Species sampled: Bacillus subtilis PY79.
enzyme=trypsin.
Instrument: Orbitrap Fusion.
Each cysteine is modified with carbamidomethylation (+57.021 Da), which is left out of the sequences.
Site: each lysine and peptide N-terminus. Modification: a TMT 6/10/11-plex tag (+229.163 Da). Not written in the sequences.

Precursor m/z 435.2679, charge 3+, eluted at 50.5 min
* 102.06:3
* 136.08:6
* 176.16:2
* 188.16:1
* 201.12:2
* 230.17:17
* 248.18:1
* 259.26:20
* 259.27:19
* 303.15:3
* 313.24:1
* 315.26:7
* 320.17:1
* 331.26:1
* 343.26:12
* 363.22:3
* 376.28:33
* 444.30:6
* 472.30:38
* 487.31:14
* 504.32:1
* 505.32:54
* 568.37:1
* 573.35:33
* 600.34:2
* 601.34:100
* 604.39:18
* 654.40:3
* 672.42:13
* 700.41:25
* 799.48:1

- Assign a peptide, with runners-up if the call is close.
  IEEVVEK (prob. 99%)

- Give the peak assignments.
  - 376.28: y1+
- 505.32: y2+
- 604.39: y3+
- 343.26: b1+
- 472.30: b2+
- 601.34: b3+
- 700.41: b4+
- 799.48: b5+
- 487.31: y2-H2O+
- 315.26: a1+
- 444.30: a2+
- 573.35: a3+
- 672.42: a4+
- 102.06: immonium E
- 230.17: tag ion

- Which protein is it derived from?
  ATP synthase subunit beta (atpD, P37809), residues 459 to 465.

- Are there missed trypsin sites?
  Count: 0.